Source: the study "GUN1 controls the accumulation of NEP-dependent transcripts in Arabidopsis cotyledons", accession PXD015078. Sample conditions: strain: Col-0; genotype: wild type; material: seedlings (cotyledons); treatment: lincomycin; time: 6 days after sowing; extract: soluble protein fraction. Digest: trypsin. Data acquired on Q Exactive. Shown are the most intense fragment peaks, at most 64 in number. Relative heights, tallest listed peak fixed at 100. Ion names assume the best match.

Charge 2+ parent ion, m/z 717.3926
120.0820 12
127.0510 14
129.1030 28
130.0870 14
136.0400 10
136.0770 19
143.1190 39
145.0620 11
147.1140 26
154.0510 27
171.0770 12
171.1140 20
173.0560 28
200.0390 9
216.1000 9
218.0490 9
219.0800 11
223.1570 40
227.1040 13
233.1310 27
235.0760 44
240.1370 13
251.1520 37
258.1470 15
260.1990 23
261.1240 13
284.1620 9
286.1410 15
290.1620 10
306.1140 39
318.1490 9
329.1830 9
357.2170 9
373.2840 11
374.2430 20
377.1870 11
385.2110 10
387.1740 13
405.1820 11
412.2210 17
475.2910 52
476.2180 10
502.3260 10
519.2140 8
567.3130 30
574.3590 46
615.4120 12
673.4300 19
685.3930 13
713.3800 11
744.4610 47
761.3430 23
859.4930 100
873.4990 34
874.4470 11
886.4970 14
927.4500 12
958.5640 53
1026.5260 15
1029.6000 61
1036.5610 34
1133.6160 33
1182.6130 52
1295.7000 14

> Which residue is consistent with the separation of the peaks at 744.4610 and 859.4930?
It works out to 115.0320, which fits aspartate (D) (residue mass 115.0269).

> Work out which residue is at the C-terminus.
Lysine (K).

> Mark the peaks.
  147.1140 y1
  260.1990 y2
  374.2430 y3
  475.2910 y4
  574.3590 y5
  673.4300 y6
  744.4610 y7
  859.4930 y8
  958.5640 y9
  1029.6000 y10
  171.1140 b2
  258.1470 b3
  405.1820 b4
  476.2180 b5
  129.1030 y1-H2O
  130.0870 y1-NH3
  357.2170 y3-NH3
  240.1370 b3-H2O
  387.1740 b4-H2O
  412.2210 b5-CH4SO
  143.1190 a2
  377.1870 a4
  685.3930 precursor-CH4SO 2+
  216.1000 int(TN)
  219.0800 int(M[+15.9949]A)
  235.0760 int(SM[+15.9949])
  286.1410 int(AVD)
  306.1140 int(SM[+15.9949]A)
  318.1490 int(M[+15.9949]AV)
  329.1830 int(TNL)
  385.2110 int(VDAV)

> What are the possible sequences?
GISM[+15.9949]AVDAVVTNLK (99%)

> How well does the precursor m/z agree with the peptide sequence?
The calculated value is m/z 717.3871, and the resulting error is +7.7 ppm.

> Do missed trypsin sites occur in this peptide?
Zero missed sites.

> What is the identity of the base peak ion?
The m/z 859.4930 peak is y8, meaning the last 8 residues (DAVVTNLK), charge 1+.

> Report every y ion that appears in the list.
y1, y2, y3, y4, y5, y6, y7, y8, y9 and y10.